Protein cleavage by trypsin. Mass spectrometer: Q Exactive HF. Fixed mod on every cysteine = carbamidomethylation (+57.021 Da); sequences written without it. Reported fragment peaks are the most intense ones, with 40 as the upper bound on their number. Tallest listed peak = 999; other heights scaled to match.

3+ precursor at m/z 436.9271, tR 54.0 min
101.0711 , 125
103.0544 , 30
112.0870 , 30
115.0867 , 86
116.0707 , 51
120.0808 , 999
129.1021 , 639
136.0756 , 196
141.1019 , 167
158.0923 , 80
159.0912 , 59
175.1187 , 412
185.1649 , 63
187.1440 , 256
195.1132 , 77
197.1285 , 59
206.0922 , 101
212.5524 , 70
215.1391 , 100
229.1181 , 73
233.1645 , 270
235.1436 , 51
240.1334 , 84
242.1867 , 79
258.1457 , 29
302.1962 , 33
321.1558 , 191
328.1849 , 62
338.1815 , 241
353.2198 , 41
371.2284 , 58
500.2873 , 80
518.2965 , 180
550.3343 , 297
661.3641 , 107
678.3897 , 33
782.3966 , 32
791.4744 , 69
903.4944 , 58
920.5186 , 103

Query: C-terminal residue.
Arginine, symbol R.

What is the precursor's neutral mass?
It comes to 1307.759 Da, via (m/z − 1.00728) × 3.

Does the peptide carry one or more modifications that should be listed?
None.

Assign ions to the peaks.
* 175.1187 = y1
* 338.1815 = y2
* 550.3343 = y4
* 678.3897 = y5
* 791.4744 = y6
* 920.5186 = y7
* 518.2965 = b4
* 158.0923 = y1-NH3
* 321.1558 = y2-NH3
* 661.3641 = y5-NH3
* 903.4944 = y7-NH3
* 500.2873 = b4-H2O
* 233.1645 = a2
* 240.1334 = internal KE-H2O
* 242.1867 = internal IK
* 258.1457 = internal KE
* 353.2198 = internal IKE-H2O
* 371.2284 = internal IKE
* 101.0711 = immonium Q
* 112.0870 = immonium R-NH3
* 120.0808 = immonium F
* 136.0756 = immonium Y

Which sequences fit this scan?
{"FIKEIQLVYR": "99%"}

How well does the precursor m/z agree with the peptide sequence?
Error in ppm: -0.5 (calculated m/z 436.9273).

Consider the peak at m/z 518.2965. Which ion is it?
m/z 518.2965 corresponds to b4, i.e. the first 4 residues (FIKE), charge 1+.